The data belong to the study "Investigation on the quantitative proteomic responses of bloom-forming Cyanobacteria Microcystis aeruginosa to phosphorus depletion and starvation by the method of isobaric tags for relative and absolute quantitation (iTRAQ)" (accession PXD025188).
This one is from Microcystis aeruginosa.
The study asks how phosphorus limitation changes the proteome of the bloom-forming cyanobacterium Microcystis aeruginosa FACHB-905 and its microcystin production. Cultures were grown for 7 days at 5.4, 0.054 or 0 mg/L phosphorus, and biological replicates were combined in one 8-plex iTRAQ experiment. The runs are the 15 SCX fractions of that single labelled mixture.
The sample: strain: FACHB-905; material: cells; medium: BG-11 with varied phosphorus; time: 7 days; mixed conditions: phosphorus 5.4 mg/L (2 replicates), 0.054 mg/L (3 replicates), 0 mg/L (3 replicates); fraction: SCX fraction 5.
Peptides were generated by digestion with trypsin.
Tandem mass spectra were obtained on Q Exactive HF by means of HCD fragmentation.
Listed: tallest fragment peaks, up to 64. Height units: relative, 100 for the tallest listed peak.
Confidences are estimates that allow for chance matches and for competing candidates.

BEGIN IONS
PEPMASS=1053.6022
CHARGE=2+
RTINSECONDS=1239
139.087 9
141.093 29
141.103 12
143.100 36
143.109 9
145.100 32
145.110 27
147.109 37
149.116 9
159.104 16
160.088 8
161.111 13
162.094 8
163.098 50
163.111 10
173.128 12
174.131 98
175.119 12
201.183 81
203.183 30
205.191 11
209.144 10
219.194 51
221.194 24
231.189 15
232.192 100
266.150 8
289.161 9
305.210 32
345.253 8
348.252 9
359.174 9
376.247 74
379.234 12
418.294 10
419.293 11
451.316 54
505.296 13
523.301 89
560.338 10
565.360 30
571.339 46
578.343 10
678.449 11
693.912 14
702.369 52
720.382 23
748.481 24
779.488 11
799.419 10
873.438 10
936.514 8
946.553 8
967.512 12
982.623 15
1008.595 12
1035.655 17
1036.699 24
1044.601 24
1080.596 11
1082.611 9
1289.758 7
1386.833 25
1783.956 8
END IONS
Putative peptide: (itraq8)-AETNPPAITQTINK(itraq8)
Posterior probability: 0.99
Close rivals: -
Mods: an iTRAQ 8-plex tag on the N-terminus and an iTRAQ 8-plex tag on K14 | Elemental formula: C78[13C]14H156N24[15N]2O29 | Share of listed intensity explained: 30% | Bonds covered: 9 of 13 | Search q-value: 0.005 | Species: Microcystis aeruginosa | Observed mass: 2105.190 Da | Order taken from the database: T3-N4, P6-I8, T9-Q10
Peak assignments:
376.247  b1+
451.316  y1+
702.369  b4-H2O+
305.210  tag ion
565.360  y2+
1386.833  y10+
1044.601  precursor-H2O++
720.382  b4+
693.912  y10++
505.296  b2+
967.512  b7-H2O+
379.234  internal PPAI
1008.595  y6+
1080.596  b8-H2O+
779.488  y4+
678.449  y3+
799.419  b5-H2O+
578.343  a3+
348.252  a1+
266.150  internal PPA
1289.758  y9+